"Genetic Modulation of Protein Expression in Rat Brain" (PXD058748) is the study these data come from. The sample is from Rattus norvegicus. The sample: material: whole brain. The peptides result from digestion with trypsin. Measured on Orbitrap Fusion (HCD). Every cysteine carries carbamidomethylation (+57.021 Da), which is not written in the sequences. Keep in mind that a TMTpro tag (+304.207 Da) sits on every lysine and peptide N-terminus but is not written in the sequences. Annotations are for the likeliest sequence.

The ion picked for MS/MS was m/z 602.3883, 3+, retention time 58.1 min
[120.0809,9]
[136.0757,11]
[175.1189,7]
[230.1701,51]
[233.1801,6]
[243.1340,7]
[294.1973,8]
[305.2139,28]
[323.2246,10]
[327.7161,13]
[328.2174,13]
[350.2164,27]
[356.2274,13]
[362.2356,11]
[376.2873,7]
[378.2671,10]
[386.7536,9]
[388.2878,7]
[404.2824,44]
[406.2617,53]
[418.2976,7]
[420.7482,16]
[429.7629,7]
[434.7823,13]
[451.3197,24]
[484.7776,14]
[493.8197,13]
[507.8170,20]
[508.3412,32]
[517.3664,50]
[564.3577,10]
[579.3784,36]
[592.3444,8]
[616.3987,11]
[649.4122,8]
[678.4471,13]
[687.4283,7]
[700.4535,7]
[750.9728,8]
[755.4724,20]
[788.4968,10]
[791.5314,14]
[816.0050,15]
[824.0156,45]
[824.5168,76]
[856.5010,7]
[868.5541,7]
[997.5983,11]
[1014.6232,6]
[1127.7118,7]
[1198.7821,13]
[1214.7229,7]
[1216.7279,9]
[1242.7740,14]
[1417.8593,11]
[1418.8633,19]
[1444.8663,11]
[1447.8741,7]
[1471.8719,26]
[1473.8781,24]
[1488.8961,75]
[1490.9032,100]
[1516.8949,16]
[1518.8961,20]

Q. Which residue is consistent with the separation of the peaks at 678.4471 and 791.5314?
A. A gap of 113.0843 fits leucine or isoleucine (L/I), residue mass 113.0841.

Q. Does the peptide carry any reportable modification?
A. Nope.

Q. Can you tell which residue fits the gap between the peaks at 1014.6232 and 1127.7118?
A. The difference is 113.0886, which corresponds to leucine or isoleucine (L/I), residue mass 113.0841.

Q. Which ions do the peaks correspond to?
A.
m/z 451.32: y1 +K
m/z 508.34: y2 +G
m/z 579.38: y3 +A
m/z 678.45: y4 +V
m/z 791.53: y5 +L
m/z 700.45: y10^2
m/z 406.26: b1 +T
m/z 616.40: b3 +PI
m/z 386.75: b4^2 +R
m/z 1014.62: b6 +LE
m/z 507.82: b6^2
m/z 1127.71: b7 +L
m/z 564.36: b7^2
m/z 649.41: b9^2 +VA
m/z 755.47: b4-17
m/z 868.55: b5-17
m/z 434.78: b5-17^2
m/z 997.60: b6-17
m/z 378.27: a1
m/z 305.21: whole tag

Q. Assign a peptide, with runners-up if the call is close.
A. TPIRLELVAGK
Est. probability: 0.99

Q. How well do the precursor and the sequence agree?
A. The computed m/z is 602.3883; the error is therefore 0.0 ppm.

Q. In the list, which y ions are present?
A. y1, y2, y3, y4, y5 and y10.